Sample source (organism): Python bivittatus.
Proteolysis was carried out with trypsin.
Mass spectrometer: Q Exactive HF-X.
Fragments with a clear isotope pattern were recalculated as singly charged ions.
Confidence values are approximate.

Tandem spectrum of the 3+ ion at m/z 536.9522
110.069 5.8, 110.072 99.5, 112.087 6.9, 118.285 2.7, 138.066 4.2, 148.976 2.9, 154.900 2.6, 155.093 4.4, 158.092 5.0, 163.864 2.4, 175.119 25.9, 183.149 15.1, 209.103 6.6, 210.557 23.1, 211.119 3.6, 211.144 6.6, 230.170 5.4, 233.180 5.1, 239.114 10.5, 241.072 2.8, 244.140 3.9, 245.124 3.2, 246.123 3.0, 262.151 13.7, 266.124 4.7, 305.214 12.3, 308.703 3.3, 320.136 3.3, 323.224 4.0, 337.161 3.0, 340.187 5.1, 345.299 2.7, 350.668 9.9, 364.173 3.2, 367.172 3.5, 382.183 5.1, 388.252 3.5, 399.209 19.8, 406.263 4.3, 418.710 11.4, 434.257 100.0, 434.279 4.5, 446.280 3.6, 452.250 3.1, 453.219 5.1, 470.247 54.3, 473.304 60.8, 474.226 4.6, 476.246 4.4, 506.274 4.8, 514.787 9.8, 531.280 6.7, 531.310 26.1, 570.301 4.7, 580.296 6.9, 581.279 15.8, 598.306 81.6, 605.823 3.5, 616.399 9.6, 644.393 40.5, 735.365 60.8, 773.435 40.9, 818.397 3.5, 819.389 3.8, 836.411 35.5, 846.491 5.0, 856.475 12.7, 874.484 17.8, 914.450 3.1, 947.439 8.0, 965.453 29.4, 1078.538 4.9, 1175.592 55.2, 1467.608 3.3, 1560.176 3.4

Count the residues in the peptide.
11 residues.

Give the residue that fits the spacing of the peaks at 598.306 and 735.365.
The gap comes to 137.059. The residue that fits is histidine (H), residue mass 137.059.

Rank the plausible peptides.
[TMTpro]-EPIETHQAHSR
Posterior probability: 99%

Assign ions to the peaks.
y1 = 175.119, y2 = 262.151, y3 = 399.209, y4 = 470.247, y5 = 598.306, y6 = 735.365, y7 = 836.411, y7^2 = 418.710, y8 = 965.453, y9 = 1078.538, y10 = 1175.592, b1 = 434.257, b2 = 531.310, b3 = 644.393, b4 = 773.435, b5 = 874.484, b6^2 = 506.274, b7^2 = 570.301, b8^2 = 605.823, y1-NH3 = 158.092, y2-H2O = 244.140, y2-NH3 = 245.124, y3-NH3 = 382.183, y4-NH3 = 453.219, y5-H2O = 580.296, y5-NH3 = 581.279, y7-H2O = 818.397, y7-NH3 = 819.389, y8-H2O = 947.439, y8-H2O^2 = 474.226, b5-H2O = 856.475, a1 = 406.263, a3 = 616.399, a5 = 846.491, prec-NH3^3 = 531.280, int. PI-CO = 183.149, int. AH = 209.103, int. TH-CO = 211.119, int. PI = 211.144, int. TH = 239.114, int. HQ = 266.124, int. HQA = 337.161, int. PIE = 340.187, int. THQ = 367.172, imm. H = 110.072, imm. R-NH3 = 112.087, intact tag = 305.214

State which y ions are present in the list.
y1, y2, y3, y4, y5, y6, y7, y8, y9 and y10.